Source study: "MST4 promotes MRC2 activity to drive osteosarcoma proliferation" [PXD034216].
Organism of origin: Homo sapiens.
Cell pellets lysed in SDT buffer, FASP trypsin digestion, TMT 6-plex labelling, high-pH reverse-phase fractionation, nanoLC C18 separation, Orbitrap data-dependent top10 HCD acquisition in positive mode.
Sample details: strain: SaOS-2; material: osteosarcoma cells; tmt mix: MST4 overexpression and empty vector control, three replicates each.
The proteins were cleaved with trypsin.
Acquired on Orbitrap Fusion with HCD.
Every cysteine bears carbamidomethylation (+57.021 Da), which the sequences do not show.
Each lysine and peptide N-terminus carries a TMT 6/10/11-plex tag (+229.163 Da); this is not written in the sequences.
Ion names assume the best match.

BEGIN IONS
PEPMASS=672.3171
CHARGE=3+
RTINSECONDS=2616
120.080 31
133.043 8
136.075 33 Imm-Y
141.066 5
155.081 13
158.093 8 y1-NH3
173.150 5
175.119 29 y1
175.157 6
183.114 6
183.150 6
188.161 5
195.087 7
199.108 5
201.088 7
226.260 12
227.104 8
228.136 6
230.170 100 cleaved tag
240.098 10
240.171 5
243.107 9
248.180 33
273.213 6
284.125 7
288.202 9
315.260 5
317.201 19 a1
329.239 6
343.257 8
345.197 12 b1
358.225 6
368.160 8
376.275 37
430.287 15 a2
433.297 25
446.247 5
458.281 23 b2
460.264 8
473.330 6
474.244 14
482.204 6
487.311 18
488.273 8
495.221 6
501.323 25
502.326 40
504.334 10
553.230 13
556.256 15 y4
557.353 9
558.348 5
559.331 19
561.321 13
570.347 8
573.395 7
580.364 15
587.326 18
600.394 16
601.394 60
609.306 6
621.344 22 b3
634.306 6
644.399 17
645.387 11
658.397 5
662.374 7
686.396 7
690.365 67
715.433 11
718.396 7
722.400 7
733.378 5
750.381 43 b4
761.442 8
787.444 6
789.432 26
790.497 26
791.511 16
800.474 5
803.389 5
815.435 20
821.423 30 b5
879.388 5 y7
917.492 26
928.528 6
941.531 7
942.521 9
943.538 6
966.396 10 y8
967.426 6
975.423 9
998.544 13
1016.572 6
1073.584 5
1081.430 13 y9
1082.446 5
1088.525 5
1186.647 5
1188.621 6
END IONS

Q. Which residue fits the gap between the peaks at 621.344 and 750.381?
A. That is a gap of 129.037, so it matches glutamate (E) (residue mass 129.043).

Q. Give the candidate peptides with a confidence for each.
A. DLYEAIDSEGHSYMR, probability 0.99

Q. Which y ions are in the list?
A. y1, y4, y7, y8 and y9.